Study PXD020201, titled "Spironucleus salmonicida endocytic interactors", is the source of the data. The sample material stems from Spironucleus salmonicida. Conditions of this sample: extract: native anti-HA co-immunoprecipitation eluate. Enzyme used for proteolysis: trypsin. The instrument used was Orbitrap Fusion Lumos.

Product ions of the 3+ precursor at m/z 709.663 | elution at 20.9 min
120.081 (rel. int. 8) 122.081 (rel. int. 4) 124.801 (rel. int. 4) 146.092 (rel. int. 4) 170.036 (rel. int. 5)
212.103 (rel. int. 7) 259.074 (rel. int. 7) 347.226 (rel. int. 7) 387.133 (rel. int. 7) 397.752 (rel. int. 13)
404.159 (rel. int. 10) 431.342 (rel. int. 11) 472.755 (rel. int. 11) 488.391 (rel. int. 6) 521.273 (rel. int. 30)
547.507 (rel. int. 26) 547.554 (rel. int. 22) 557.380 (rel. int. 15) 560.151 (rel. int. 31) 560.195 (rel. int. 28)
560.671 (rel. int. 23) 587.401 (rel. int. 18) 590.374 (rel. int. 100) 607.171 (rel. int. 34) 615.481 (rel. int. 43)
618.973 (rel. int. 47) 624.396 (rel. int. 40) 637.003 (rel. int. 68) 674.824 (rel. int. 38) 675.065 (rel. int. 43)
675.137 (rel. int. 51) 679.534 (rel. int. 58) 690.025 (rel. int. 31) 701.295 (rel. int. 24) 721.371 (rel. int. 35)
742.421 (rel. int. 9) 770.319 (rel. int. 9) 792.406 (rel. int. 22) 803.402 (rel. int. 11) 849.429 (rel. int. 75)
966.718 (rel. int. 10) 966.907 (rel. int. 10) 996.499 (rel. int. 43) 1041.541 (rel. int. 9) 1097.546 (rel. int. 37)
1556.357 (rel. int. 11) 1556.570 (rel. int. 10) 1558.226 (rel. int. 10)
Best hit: QM(ox)QQQQNQTFGASASELSK (90%)
Monoisotopic mass: 2125.9698 Da | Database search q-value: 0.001 | Protein: Adaptor complexes medium subunit family protein (SS50377_15602, V6LJ48) | Taxon: Spironucleus salmonicida | Precursor neutral mass: 2125.967 Da
Peak annotations: 120.081: imm. F | 212.103: b2-CH4SO | 259.074: b2-NH3 | 347.226: y3 | 387.133: b3-NH3 | 404.159: b3 | 721.371: y7 | 770.319: b6-H2O | 792.406: y8 | 849.429: y9 | 996.499: y10 | 1097.546: y11